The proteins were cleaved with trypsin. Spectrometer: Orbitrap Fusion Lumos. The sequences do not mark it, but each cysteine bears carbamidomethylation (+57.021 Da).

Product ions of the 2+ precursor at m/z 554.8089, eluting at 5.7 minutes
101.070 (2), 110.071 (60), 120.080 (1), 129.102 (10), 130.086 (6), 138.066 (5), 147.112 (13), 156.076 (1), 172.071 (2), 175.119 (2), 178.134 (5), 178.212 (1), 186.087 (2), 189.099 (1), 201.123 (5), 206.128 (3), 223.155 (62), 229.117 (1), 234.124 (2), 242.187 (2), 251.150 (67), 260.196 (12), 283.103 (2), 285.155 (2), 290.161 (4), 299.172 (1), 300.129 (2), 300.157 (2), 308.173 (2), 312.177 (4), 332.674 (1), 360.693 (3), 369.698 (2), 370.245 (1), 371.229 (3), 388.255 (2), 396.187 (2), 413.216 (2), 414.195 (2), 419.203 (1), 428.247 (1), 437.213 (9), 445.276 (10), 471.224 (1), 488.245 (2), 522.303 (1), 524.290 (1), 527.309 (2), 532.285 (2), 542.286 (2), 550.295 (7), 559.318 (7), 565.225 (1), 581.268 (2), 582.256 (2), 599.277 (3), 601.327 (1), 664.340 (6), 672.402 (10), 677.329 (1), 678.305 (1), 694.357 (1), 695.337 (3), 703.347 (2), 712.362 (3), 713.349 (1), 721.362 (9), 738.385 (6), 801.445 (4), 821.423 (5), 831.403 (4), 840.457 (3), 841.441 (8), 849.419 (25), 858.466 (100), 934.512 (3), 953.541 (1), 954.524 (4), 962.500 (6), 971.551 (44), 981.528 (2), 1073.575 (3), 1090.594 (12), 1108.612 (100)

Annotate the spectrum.
147.112  y1+
260.196  y2+
388.255  y3+
445.276  y4+
559.318  y5+
672.402  y6+
801.445  y7+
858.466  y8+
971.551  y9+
251.150  b2+
308.173  b3+
437.213  b4+
550.295  b5+
664.340  b6+
332.674  b6++
721.362  b7+
849.419  b8+
962.500  b9+
129.102  y1-H2O+
130.086  y1-NH3+
242.187  y2-H2O+
370.245  y3-H2O+
371.229  y3-NH3+
428.247  y4-NH3+
840.457  y8-H2O+
841.441  y8-NH3+
953.541  y9-H2O+
954.524  y9-NH3+
290.161  b3-H2O+
419.203  b4-H2O+
532.285  b5-H2O+
703.347  b7-H2O+
831.403  b8-H2O+
223.155  a2+
522.303  a5+
821.423  a8+
934.512  a9+
1108.612  parent+
172.071  int(NG)
186.087  int(GQ)
285.155  int(LNG)
299.172  int(GQL)
300.129  int(NGQ)
300.157  int(LGE)
413.216  int(LNGQ)
414.195  int(GELN)
101.070  immonium Q
110.071  immonium H

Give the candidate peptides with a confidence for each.
  HLGELNGQLK: confident, 99%